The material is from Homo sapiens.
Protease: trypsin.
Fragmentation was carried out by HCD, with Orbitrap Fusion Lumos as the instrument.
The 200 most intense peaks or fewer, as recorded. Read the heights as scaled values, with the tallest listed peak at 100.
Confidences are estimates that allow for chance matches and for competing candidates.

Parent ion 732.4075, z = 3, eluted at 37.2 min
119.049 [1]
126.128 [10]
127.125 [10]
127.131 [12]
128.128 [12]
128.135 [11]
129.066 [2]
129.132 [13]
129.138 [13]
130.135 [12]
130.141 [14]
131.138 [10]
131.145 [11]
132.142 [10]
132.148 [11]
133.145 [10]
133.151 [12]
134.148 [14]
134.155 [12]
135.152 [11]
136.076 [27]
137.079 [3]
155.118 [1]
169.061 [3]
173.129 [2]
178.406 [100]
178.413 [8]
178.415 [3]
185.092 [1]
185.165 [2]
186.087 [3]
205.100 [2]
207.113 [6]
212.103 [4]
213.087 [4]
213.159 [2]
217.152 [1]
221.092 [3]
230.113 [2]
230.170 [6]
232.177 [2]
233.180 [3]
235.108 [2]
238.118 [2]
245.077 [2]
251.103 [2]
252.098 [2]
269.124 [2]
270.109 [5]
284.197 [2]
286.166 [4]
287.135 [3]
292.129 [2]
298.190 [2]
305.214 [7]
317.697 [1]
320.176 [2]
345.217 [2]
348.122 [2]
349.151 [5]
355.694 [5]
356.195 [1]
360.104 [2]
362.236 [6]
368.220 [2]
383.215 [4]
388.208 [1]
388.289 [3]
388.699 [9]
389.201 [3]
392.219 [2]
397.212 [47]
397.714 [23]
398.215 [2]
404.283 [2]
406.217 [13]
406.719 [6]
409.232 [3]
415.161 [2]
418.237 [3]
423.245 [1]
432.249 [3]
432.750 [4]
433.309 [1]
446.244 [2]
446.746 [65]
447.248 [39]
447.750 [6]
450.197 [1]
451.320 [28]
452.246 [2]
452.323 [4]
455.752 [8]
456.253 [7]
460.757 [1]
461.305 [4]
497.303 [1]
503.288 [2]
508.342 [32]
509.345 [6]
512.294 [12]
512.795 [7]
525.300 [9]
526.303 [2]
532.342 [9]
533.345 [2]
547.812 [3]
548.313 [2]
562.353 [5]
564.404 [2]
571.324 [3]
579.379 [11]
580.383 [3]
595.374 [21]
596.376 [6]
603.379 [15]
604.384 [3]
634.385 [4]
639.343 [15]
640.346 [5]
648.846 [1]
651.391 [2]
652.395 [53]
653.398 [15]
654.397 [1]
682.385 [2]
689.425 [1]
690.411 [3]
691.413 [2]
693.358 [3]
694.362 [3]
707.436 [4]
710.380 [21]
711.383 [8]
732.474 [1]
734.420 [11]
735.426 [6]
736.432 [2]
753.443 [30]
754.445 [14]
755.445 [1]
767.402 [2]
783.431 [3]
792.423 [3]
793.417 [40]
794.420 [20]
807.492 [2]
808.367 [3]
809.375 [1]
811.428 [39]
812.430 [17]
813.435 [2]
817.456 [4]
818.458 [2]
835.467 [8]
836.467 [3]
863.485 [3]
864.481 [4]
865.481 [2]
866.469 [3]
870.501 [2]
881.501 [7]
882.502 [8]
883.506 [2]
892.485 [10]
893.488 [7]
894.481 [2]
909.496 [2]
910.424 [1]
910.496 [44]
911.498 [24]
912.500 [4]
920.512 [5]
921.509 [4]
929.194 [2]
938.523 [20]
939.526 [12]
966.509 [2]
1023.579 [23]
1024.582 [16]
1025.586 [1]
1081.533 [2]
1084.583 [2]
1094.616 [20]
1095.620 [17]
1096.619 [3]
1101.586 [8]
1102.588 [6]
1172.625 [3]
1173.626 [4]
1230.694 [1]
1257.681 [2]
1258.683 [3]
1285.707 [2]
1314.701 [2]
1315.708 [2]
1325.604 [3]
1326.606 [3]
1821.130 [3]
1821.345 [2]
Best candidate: [TMTpro]-GYNATVLAYGQTGSGK[TMTpro] (99%)
Mods: a TMTpro tag on the N-terminus and a TMTpro tag on K16
Theoretical neutral mass: 2194.1879 Da
Precursor error: +5.8 ppm
Matched intensity: 61%
Bonds covered: 15 of 15
Precursor neutral mass: 2194.201 Da
Order not fixed by the main ion series: none
Assignments: 126.128 tag reporter, 127.125 tag reporter, 127.131 tag reporter, 128.128 tag reporter, 128.135 tag reporter, 129.132 tag reporter, 129.138 tag reporter, 130.135 tag reporter, 130.141 tag reporter, 131.138 tag reporter, 131.145 tag reporter, 132.142 tag reporter, 132.148 tag reporter, 133.145 tag reporter, 133.151 tag reporter, 134.148 tag reporter, 134.155 tag reporter, 135.152 tag reporter, 136.076 imm Y, 137.079 imm Y M+1, 185.165 VL-CO internal, 186.087 NA internal, 207.113 AY-CO internal, 212.103 QT-H2O internal, 213.159 VL internal, 221.092 YG internal, 230.113 QT internal, 235.108 AY internal, 269.124 NAT-H2O internal, 284.197 VLA internal, 287.135 NAT internal, 292.129 AYG internal, 298.190 y3^2, 305.214 cleaved tag, 317.697 y4-H2O^2, 349.151 YNA internal, 362.236 b1, 368.220 y5-H2O^2, 432.249 y6-H2O^2, 433.309 y1-H2O, 450.197 YNAT internal, 451.320 y1, 452.323 y1 M+1, 460.757 y7-H2O^2, 497.303 a2, 508.342 y2, 509.345 y2 M+1, 525.300 b2, 526.303 b2 M+1, 595.374 y3, 596.376 y3 M+1, 634.385 y4-H2O, 639.343 b3, 640.346 b3 M+1, 652.395 y4, 653.398 y4 M+1, 654.397 y4 M+2, 682.385 a4, 693.358 b4-NH3, 710.380 b4, 711.383 b4 M+1, 753.443 y5, 754.445 y5 M+1, 755.445 y5 M+2, 783.431 a5, 793.417 b5-H2O, 794.420 b5-H2O M+1, 811.428 b5, 812.430 b5 M+1, 813.435 b5 M+2, 863.485 y6-H2O, 864.481 y6-NH3, 865.481 y6-NH3 M+1, 881.501 y6, 882.502 a6, 883.506 a6 M+1, 892.485 b6-H2O, 893.488 b6-H2O M+1, 910.496 b6, 911.498 b6 M+1, 912.500 b6 M+2, 920.512 y7-H2O, 921.509 y7-H2O M+1, 938.523 y7, 939.526 y7 M+1, 1023.579 b7, 1024.582 b7 M+1, 1025.586 b7 M+2, 1094.616 b8, 1095.620 b8 M+1, 1096.619 b8 M+2, 1101.586 y8, 1102.588 y8 M+1, 1172.625 y9, 1257.681 b9, 1258.683 b9 M+1, 1285.707 y10, 1314.701 b10, 1315.708 b10 M+1